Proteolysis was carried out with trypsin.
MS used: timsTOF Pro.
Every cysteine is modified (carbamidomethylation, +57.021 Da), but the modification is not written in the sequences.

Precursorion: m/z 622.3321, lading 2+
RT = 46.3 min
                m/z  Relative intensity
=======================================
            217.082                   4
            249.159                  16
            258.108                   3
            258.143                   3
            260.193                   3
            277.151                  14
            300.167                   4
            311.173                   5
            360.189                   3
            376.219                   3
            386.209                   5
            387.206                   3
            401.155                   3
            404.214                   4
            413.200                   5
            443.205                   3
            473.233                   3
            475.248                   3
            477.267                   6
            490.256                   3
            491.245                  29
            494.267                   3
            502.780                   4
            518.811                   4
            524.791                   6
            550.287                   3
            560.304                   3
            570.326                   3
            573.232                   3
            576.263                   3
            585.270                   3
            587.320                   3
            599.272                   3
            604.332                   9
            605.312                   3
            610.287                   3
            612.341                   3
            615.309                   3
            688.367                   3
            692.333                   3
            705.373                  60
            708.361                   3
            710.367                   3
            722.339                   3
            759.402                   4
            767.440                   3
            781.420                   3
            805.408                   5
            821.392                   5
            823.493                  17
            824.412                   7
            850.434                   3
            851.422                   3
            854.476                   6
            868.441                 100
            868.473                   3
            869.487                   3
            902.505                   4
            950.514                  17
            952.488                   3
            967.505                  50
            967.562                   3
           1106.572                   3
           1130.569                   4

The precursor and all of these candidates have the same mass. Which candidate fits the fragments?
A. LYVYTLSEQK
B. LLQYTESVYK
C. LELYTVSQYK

LYVYTLSEQK, listed as A. Matching b and y ions: 9 for A, 1 for B and 1 for C.

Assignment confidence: 0.99
Assigned peaks: 868.441: y7, 705.373: y6, 967.505: y8, 491.245: y4, 249.159: a2, 277.151: b2, 604.332: y5, 477.267: VYTL internal, 386.209: y3-H2O, 404.214: y3, 1130.569: y9, 217.082: SE internal, 850.434: y7-H2O, 475.248: y8-H2O²⁺, 258.143: y2-NH3, 851.422: y7-NH3, 376.219: b3, 258.108: EQ internal, 473.233: y4-H2O